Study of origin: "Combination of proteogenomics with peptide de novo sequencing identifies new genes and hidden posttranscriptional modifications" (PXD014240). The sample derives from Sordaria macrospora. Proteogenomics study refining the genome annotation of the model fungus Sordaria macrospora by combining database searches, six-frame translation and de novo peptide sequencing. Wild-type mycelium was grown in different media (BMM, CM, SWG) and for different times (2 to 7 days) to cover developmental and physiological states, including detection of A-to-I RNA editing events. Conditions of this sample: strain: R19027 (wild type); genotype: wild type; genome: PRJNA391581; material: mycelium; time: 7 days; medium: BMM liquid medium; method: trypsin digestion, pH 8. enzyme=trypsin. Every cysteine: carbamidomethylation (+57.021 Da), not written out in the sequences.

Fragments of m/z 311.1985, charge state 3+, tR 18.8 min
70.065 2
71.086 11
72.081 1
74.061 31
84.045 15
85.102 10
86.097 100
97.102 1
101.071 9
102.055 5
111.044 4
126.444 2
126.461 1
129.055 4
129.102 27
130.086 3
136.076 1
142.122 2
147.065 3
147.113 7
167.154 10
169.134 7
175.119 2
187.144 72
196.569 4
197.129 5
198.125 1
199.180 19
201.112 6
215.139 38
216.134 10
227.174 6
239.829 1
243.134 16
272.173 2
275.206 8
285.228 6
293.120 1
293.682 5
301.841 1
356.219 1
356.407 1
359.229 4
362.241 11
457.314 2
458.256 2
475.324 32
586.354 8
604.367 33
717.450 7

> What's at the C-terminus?
Residue: lysine (K).

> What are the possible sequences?
TLLELSKK
Match confidence: firm

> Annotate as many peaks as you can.
74.061 → y1^2
84.045 → imm. E-18
86.097 → imm. L/I
102.055 → imm. E
129.102 → y1-18
130.086 → y1-17
147.113 → y1
187.144 → a2
197.129 → b2-18
198.125 → int(SK-18)
199.180 → int(LL-28)
215.139 → b2
216.134 → int(SK)
227.174 → int(LL)
243.134 → int(LE)
275.206 → y2
293.682 → y5-18^2
356.219 → int(LLE)
359.229 → y6^2
362.241 → y3
457.314 → y4-18
475.324 → y4
586.354 → y5-18
604.367 → y5
717.450 → y6

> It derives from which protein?
Chromosome disjunction protein 3 (SMACR_02796, A0A8S9A0Y7), residues 659 to 666.

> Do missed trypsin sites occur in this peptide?
Yes, 1: after K7.